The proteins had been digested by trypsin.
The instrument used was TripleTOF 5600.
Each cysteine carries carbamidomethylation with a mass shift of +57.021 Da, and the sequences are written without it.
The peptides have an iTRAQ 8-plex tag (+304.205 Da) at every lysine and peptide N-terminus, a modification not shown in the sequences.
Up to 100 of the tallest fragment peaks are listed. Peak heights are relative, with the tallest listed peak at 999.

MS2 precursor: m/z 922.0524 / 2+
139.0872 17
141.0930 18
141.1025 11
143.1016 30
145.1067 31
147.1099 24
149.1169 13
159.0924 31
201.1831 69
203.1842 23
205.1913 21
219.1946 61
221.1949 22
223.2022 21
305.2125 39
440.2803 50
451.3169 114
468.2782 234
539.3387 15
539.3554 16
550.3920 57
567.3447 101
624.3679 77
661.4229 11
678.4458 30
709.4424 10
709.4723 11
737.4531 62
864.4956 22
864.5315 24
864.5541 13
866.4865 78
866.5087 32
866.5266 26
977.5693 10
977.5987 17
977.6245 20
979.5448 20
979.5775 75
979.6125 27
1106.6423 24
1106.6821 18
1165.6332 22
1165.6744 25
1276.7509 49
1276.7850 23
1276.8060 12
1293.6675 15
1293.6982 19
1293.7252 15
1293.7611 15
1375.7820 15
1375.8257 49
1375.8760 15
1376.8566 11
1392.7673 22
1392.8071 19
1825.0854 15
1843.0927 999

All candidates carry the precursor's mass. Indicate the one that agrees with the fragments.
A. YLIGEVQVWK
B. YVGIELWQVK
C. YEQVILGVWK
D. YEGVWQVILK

It is B, YVGIELWQVK. Match counts for b and y ions: 6 for A, 17 for B, 4 for C and 4 for D.

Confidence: very high, 99%
Assignments:
mz,ion
1843.0927,parent
468.2782,b1
451.3169,y1
567.3447,b2
866.4865,b5
624.3679,b3
979.5775,b6
737.4531,b4
550.3920,y2
440.2803,a1
1276.7509,y8
1375.8257,y9
305.2125,intact tag
159.0924,immonium W
678.4458,y3
1165.6744,b7
864.5315,y4
1106.6423,y6
1392.7673,b9
977.5987,y5
539.3554,a2
1375.7820,b9-NH3
1293.7252,b8
661.4229,y3-NH3